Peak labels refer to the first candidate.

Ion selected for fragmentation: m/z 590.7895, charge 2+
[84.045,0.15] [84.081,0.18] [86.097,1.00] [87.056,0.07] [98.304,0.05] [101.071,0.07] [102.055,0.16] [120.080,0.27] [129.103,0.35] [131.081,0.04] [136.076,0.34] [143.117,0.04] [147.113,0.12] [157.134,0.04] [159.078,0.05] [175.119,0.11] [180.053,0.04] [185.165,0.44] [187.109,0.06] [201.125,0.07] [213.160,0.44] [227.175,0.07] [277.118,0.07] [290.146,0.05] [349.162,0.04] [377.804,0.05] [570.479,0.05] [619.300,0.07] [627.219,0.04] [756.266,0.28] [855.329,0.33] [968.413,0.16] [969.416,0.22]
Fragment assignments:
y1: 175.119
y4: 627.219
y5: 756.266
y6: 855.329
y7: 968.413
b2: 213.160
a2: 185.165
internal LI: 227.175
immonium E-H2O: 84.045
immonium L/I: 86.097
immonium E: 102.055
Interpretation: VLIVEEC(+57.02)M(+31.99)R (fairly high, 90%)
Modified residues: carbamidomethylation on C7 and dioxidation on M8
Calculated monoisotopic mass: 1179.5628 Da
Explained intensity: 58%
Cleavages seen: 5 of 8
Neutral mass: 1179.564 Da

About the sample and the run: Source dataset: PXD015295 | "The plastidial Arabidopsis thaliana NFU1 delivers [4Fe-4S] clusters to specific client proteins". The sample analysed here came from Arabidopsis thaliana. Experimental condition: material: seedlings; time: 14 days; extract: anti-GFP co-immunoprecipitate. The proteins were cleaved with trypsin. Which instrument? Q Exactive. Peaks come from MaxQuant's processed lists, in which most multiply charged fragments are given as 1+.